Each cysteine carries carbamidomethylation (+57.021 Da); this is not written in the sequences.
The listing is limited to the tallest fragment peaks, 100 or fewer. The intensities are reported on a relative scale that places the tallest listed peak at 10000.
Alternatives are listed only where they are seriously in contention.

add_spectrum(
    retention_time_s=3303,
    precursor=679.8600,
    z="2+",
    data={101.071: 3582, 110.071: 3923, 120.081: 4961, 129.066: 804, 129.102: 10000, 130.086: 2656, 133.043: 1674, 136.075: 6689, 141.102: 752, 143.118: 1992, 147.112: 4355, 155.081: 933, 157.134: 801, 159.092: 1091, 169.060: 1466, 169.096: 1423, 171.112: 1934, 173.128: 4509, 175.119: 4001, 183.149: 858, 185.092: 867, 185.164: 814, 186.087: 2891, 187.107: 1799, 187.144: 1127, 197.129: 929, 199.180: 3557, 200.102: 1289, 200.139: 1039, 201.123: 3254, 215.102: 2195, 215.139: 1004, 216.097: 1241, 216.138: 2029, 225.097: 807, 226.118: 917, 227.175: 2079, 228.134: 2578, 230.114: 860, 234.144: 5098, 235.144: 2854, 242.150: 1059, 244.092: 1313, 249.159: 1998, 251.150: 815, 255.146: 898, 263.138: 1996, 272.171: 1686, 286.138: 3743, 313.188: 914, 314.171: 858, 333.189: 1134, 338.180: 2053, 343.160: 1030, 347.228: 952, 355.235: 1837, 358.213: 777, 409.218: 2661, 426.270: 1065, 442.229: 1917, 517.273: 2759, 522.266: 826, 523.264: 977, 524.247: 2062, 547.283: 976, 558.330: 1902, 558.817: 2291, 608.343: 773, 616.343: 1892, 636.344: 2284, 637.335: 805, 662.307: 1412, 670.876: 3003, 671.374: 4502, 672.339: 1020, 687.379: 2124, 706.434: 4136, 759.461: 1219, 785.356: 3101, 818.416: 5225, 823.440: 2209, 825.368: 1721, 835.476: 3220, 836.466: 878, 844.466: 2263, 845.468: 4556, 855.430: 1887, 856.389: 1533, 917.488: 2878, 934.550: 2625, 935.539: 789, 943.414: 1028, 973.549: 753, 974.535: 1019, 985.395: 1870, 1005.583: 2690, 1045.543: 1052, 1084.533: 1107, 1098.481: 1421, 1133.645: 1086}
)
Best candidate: VDVQVMAVGSTPR
Confidence: 0.90
Calculated mass: 1357.7024 Da | Mass error: +2.3 ppm | Share of listed intensity explained: 16% | Bonds covered: 9 of 12 | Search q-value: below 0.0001 | From protein: Butyrophilin-like protein 2 (Btnl2, O70355) | Location: 354-366 | Species: Mus musculus | Measured neutral mass: 1357.705 Da | Order not shown by the fragments: V1-D2, G9-T11
Labelled peaks: imm Q at 101.071; y1 at 175.119; a2 at 187.107; b2 at 215.102; y2-NH3 at 255.146; y2 at 272.171; b3 at 314.171; b4 at 442.229; y5 at 517.273; y6 at 616.343; b6 at 672.339; y7 at 687.379; y8 at 818.416; y9 at 917.488; y10 at 1045.543
Probably co-isolated: LLQAVEPIHLAR, 2+, precursor 680.41. Ions: b2 at 227.175; b3 at 355.235; b4 at 426.270; y6 at 706.434; y7 at 835.476; y8 at 934.550; y9 at 1005.583; y10 at 1133.645

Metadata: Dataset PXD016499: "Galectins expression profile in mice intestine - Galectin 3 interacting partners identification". organism=Mus musculus. Experimental condition: strain: C57BL/6; material: jejunum enterocytes. The proteins had been digested by trypsin. The fragments were produced by HCD.